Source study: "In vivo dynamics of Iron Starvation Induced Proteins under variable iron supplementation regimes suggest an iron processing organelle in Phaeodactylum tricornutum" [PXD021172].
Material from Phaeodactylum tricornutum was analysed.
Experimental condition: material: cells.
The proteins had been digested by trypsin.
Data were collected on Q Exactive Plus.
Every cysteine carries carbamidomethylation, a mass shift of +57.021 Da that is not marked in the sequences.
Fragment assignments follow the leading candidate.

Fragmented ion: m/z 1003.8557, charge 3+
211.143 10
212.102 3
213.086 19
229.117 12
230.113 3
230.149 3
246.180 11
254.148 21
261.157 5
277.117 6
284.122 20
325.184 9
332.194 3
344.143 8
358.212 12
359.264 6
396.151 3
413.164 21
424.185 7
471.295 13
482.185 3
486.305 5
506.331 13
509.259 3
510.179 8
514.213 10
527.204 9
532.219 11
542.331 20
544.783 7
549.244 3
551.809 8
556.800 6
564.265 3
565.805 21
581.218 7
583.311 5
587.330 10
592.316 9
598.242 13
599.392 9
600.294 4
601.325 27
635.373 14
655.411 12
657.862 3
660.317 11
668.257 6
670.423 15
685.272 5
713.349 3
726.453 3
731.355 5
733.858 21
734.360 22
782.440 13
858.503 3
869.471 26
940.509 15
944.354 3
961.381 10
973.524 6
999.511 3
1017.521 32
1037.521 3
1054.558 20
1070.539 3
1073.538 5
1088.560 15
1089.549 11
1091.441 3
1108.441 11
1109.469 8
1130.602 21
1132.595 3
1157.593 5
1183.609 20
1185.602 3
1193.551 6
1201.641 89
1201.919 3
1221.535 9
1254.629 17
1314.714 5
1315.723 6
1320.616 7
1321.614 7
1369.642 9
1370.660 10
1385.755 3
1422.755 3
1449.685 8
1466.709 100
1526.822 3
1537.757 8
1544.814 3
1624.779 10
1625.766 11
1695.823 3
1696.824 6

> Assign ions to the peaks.
246.180 [y2], 359.264 [y3], 506.331 [y4], 635.373 [y5], 782.440 [y6], 869.471 [y7], 940.509 [y8], 1054.558 [y9], 1254.629 [y11], 1466.709 [y13], 733.858 [y13^2], 1537.757 [y14], 1624.779 [y15], 1695.823 [y16], 1070.539 [y20^2], 229.117 [b2], 344.143 [b3], 532.219 [b5], 660.317 [b6], 1017.521 [b9], 509.259 [b9^2], 1130.602 [b10], 565.805 [b10^2], 1201.641 [b11], 601.325 [b11^2], 1314.714 [b12], 657.862 [b12^2], 1385.755 [b13], 1037.521 [y9-17], 1449.685 [y13-17], 413.164 [b4-18], 514.213 [b5-18], 999.511 [b9-18], 556.800 [b10-18^2], 592.316 [b11-18^2], 211.143 [int(PL)], 212.102 [int(ASA-18)], 213.086 [int(PD)], 230.113 [int(ASA)], 230.149 [int(TK)], 261.157 [int(LF)], 277.117 [int(FE)], 284.122 [int(APD)], 332.194 [int(FLA)], 358.212 [int(PLF)], 424.185 [int(FEF)], 471.295 [int(PLFL)], 486.305 [int(KPLF)], 527.204 [int(PDAEN)], 542.331 [int(PLFLA)], 598.242 [int(PDAENA)], 655.411 [int(PLFLAI)], 734.360 [y13^2 isotope], 1315.723 [b12 isotope]

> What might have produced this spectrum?
LDDSTKPLFLAIASAPDAENASFEFLVK
Certainty: confident, 99%

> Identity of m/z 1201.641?
Assignment for m/z 1201.641: b11, i.e. the first 11 residues (LDDSTKPLFLA), charge 1+.

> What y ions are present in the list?
y2, y3, y4, y5, y6, y7, y8, y9, y11, y13, y14, y15, y16 and y20.

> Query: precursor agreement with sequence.
Theoretical m/z = 1003.8534, thus error = +2.3 ppm.